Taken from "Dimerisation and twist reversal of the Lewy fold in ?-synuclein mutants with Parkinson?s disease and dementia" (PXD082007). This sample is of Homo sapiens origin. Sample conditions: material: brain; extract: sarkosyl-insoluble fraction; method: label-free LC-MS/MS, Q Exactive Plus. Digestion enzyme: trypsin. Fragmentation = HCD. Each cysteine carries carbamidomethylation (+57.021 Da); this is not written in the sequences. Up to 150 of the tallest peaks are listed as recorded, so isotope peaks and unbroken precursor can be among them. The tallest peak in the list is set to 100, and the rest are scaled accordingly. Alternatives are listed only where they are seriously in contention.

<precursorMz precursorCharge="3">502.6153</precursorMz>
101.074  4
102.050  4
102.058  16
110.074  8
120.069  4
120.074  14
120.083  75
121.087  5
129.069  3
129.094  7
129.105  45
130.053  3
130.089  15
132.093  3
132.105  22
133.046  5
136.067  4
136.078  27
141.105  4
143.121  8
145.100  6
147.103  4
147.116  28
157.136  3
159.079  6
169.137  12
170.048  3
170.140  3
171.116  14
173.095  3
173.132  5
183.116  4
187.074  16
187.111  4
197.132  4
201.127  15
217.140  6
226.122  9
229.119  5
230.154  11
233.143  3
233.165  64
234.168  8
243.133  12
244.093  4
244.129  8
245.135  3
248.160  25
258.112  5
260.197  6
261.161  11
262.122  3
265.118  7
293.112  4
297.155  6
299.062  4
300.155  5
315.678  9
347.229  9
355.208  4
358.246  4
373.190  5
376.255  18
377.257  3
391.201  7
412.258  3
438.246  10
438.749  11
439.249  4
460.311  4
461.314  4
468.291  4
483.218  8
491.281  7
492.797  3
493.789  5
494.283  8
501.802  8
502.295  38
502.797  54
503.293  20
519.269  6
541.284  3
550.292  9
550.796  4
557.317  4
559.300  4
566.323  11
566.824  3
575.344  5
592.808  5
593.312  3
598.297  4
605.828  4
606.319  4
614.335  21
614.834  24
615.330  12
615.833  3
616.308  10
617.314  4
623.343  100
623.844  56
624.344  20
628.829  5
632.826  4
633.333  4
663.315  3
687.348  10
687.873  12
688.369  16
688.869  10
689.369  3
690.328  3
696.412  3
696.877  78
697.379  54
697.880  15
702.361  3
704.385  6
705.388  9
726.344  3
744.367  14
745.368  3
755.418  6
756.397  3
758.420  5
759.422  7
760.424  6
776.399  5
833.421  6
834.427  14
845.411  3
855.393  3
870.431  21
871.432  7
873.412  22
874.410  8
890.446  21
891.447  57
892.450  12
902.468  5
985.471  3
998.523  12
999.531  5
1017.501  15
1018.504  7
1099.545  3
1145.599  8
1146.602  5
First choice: LFNEERLIDKTK (prob. 99%)
Modified residues: none; Monoisotopic mass: 1504.8249 Da; Mass error: -0.6 ppm; Matched intensity: 43%; Bonds covered: 8 of 11; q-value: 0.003; Protein match: Dystrophia myotonica WD repeat-containing protein (DMWD, Q09019); Taxon: Homo sapiens; Order not shown by the fragments: E4-L7
Assigned peaks:
623.343 → y10(2+)
696.877 → y11(2+)
120.083 → F immonium
233.165 → a2
623.844 → y10(2+) M+1
697.379 → y11(2+) M+1
147.116 → y1
248.160 → y2
614.834 → y10-NH3(2+)
614.335 → y10-H2O(2+)
624.344 → y10(2+) M+2
376.255 → y3
688.369 → y11-NH3(2+)
697.880 → y11(2+) M+2
615.330 → y10-NH3(2+) M+1
687.873 → y11-H2O(2+)
998.523 → b8-NH3
261.161 → b2
230.154 → y2-H2O
566.323 → y9(2+)
688.869 → y11-NH3(2+) M+1
234.168 → a2 M+1
244.129 → int. DK
491.281 → y4
229.119 → int. ID
999.531 → b8-NH3 M+1
902.468 → b7
121.087 → F immonium M+1
557.317 → y9-H2O(2+)
358.246 → y3-H2O
244.093 → int. NE
377.257 → y3 M+1
615.833 → y10-NH3(2+) M+2
689.369 → y11-NH3(2+) M+2
492.797 → y8-H2O(2+)
566.824 → y9(2+) M+1